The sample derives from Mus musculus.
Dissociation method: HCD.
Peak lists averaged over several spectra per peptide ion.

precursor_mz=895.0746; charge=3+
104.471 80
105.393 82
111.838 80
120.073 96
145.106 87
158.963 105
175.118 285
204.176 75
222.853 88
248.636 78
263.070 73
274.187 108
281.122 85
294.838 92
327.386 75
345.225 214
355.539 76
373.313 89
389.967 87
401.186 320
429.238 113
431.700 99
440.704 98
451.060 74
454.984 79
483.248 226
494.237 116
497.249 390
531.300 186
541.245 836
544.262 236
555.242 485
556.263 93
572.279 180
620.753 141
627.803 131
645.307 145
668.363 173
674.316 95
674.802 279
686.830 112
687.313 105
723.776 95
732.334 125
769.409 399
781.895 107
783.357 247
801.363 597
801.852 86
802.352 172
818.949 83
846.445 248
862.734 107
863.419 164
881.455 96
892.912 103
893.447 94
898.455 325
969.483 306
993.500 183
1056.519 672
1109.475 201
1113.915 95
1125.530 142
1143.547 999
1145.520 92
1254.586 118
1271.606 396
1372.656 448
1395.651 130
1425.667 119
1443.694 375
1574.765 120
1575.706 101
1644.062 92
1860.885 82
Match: (itraq4)-FHDTSS(ph)PLMATQSSAETHWAVR
Estimated confidence: 0.95
Formula: C110[13C]3H172N32[15N]O39PS
Monoisotopic mass: 2682.2020 Da
Matched intensity: 57%
Protein match: Epidermal growth factor receptor substrate 15-like 1 (Eps15l1, Q60902)
Order not fixed by the main ion series: F1-H2, S6-L8
Annotated peaks:
1143.547	y10
1056.519	y9
801.363	b6-H3PO4
555.242	b8^2+
1372.656	y12
769.409	y6
1271.606	y11
1443.694	y13
898.455	y7
401.186	b6-H3PO4^2+
969.483	y8
175.118	y1
544.262	b3
345.225	y3
1109.475	b8
531.300	y4
572.279	y10^2+
668.363	y5
645.307	b4
1125.530	y10-H2O
620.753	b9^2+
627.803	y11-NH3^2+
732.334	b5
1425.667	y13-H2O
1254.586	y11-NH3
429.238	b2
686.830	y12^2+
274.187	y2
145.106	cleaved tag